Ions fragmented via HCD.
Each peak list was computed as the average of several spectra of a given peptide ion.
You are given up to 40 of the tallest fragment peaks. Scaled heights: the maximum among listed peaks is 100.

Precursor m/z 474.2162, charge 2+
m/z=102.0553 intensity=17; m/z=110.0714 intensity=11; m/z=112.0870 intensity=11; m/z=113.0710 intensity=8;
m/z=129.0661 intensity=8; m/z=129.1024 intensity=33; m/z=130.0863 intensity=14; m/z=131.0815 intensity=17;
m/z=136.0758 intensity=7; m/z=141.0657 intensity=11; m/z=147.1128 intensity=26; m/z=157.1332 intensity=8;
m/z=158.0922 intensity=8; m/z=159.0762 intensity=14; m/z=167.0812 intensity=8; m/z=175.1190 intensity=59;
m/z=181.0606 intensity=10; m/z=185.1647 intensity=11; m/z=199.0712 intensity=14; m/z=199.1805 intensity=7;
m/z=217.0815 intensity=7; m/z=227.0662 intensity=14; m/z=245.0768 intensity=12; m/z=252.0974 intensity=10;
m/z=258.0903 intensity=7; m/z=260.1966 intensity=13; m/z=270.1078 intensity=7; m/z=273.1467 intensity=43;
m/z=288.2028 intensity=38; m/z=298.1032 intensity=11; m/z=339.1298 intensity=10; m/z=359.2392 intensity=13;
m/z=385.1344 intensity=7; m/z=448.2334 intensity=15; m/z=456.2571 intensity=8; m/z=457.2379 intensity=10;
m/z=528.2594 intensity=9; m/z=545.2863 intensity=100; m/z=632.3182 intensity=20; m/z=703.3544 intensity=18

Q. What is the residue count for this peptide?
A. The peptide is 8 residues long.

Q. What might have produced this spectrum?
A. EDASPC[+57.0215]LR 0.99

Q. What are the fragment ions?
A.
* 175.12 = y1
* 288.20 = y2
* 448.23 = y3
* 545.29 = y4
* 273.15 = y4²⁺
* 632.32 = y5
* 703.35 = y6
* 245.08 = b2
* 158.09 = y1-NH3
* 528.26 = y4-NH3
* 227.07 = b2-H2O
* 298.10 = b3-H2O
* 385.13 = b4-H2O
* 102.06 = a1
* 217.08 = a2
* 131.08 = internal AS-CO
* 141.07 = internal AS-H2O
* 159.08 = internal AS
* 258.09 = internal PC[+57.0215]
* 112.09 = Imm-R-NH3

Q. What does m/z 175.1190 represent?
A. The ion y1 gives the peak at m/z 175.1190; it corresponds to the last residue (R), charge 1+.